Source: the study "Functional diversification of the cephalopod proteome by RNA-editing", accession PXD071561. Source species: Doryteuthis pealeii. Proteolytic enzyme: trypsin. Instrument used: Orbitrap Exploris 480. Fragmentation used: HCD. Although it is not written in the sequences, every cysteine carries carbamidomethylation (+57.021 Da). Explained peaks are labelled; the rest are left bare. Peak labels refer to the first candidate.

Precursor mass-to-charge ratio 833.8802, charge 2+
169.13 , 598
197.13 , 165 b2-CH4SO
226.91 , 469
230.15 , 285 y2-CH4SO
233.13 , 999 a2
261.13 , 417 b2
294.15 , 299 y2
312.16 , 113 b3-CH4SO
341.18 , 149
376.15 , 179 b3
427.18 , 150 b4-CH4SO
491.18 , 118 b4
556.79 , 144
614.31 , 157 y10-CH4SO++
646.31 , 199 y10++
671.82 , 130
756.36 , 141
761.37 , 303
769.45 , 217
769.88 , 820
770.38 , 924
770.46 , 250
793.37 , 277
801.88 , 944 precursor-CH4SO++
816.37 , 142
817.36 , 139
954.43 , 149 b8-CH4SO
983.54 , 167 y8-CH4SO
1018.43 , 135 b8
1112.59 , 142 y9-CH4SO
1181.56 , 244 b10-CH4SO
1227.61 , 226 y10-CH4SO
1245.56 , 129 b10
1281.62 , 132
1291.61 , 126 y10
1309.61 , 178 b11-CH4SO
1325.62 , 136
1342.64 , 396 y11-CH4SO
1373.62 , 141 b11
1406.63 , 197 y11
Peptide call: M[+15.9949]LDDENQRLNQM[+15.9949]K [confident]
PTMs: oxidation on M1 and oxidation on M12
Formula: C65H111N21O26S2
Precursor mass error: +0.5 ppm
Share of listed intensity explained: 56%
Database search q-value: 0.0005
Source protein: Clathrin assembly protein AP180 (AP180, Q9U6M6)
Observed mass: 1665.746 Da